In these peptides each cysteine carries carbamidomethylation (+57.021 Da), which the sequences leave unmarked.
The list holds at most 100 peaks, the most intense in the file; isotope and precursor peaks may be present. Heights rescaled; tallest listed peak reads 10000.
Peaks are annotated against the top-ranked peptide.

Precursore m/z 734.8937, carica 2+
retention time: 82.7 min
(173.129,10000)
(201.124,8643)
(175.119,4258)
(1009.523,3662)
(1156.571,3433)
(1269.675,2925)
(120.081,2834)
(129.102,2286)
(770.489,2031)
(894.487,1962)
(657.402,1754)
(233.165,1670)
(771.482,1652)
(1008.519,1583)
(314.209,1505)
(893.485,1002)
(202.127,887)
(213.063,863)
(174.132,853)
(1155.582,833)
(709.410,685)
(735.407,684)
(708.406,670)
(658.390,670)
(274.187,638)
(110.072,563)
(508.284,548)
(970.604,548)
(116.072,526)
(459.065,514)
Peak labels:
175.12,y1
508.28,y4
708.41,y6
893.49,y8
1008.52,y9
1155.58,y10
201.12,b2
314.21,b3
173.13,a2
120.08,imm F
174.13,a2 M+1
202.13,b2 M+1
Call: TVLFDGQSLGYLR - almost certain
Modified residues: none
Share of listed intensity explained: 55%
Cleavages seen: 7 of 12
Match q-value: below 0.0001
Measured neutral mass: 1467.773 Da
Stretches of unproven order: T1-V2, G6-Q7, S8-L9, G10-L12

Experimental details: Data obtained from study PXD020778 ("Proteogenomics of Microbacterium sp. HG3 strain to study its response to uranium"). Source organism: Microbacterium sp. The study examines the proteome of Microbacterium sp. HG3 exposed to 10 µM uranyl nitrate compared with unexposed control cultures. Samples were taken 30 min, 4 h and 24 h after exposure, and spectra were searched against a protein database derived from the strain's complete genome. Sample conditions: strain: HG3. Proteins were subjected to digestion with trypsin. The mass spectrometer used for acquisition was Q Exactive HF.